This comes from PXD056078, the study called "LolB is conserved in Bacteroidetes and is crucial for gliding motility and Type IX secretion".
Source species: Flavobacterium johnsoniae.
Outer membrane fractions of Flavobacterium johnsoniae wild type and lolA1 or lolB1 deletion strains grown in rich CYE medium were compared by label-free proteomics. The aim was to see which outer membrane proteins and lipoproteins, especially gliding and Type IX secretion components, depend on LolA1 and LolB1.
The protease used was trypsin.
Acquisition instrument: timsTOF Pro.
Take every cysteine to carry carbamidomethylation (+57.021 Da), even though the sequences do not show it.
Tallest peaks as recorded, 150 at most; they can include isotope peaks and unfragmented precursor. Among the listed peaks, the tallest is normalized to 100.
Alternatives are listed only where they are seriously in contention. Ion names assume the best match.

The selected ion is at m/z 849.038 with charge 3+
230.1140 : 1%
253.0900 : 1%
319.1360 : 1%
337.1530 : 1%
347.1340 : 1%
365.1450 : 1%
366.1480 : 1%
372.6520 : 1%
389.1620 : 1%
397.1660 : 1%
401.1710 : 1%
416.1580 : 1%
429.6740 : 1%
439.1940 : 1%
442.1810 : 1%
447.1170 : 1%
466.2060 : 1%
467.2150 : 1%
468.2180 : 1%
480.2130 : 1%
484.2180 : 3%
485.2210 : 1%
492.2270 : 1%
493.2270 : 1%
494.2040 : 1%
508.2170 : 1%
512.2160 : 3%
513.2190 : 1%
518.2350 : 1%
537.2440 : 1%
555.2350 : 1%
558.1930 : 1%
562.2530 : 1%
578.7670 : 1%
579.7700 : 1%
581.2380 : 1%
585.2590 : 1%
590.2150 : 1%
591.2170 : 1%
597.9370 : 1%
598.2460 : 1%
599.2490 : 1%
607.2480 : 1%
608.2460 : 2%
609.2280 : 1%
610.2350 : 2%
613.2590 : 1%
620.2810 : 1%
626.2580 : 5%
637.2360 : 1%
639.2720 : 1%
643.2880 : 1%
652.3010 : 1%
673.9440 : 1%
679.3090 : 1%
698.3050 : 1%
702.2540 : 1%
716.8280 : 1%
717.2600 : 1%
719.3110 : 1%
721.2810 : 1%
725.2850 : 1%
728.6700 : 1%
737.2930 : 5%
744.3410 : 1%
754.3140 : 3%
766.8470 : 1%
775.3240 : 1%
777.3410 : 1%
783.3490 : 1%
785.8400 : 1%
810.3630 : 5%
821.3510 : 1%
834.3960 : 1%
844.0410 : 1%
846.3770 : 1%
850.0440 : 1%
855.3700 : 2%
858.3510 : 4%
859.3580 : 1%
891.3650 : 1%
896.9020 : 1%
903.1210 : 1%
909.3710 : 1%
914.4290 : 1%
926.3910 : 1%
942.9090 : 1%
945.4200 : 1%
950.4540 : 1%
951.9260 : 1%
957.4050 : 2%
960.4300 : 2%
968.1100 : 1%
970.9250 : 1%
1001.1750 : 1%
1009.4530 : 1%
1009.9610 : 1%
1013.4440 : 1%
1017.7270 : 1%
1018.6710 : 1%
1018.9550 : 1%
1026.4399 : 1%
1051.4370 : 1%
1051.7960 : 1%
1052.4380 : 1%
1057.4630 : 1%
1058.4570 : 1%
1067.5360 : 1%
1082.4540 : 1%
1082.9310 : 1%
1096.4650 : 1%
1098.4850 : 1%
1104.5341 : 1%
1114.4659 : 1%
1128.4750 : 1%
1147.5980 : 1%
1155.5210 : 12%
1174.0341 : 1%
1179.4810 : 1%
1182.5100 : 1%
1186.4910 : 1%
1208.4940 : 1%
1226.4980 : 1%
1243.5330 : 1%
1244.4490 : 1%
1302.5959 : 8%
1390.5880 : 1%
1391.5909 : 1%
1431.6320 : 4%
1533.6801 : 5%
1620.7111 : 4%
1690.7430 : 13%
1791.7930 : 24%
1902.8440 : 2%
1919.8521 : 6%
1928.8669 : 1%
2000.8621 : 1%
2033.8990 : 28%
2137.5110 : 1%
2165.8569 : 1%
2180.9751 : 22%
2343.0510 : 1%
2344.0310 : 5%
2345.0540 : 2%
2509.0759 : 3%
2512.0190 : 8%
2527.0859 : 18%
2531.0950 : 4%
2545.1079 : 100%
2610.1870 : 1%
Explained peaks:
230.1140 → internal-QT
337.1530 → a4
347.1340 → b4-H2O
365.1450 → b4
401.1710 → y7^2+
429.6740 → y8^2+
484.2180 → a5
485.2210 → a5 isotope
492.2270 → y4
493.2270 → y4 isotope
494.2040 → b5-H2O
512.2160 → b5
513.2190 → b5 isotope
607.2480 → y5
608.2460 → b6-H2O
609.2280 → b6-NH3
626.2580 → b6
643.2880 → y12-NH3^2+
737.2930 → b7-NH3
754.3140 → b7
766.8470 → y14^2+
810.3630 → y15^2+
855.3700 → b8
858.3510 → y8
859.3580 → y8 isotope
909.3710 → b9-NH3
926.3910 → b9
951.9260 → y18-NH3^2+
960.4300 → y18^2+
1013.4440 → b10
1058.4570 → y10
1096.4650 → b11-H2O
1114.4659 → b11
1128.4750 → b22^2+
1155.5210 → y11
1226.4980 → b12-NH3
1243.5330 → b12
1302.5959 → y12
1390.5880 → b13
1391.5909 → b13 isotope
1431.6320 → y13
1690.7430 → y16
1791.7930 → y17
1902.8440 → y18-NH3
1919.8521 → y18
2033.8990 → y19
2180.9751 → y20
2344.0310 → y21
2345.0540 → y21 isotope
2545.1079 → parent
Top candidate: GGSYFNQTASTEFPTVGGHDAMDR
Est. probability: 99%
Mods: none; Molecular formula: C108H157N31O39S; Monoisotopic mass: 2544.0976 Da; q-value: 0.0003; Precursor neutral mass: 2544.092 Da; Order not fixed by the main ion series: G1-S3, T15-V16, G18-H19, A21-M22, D23-R24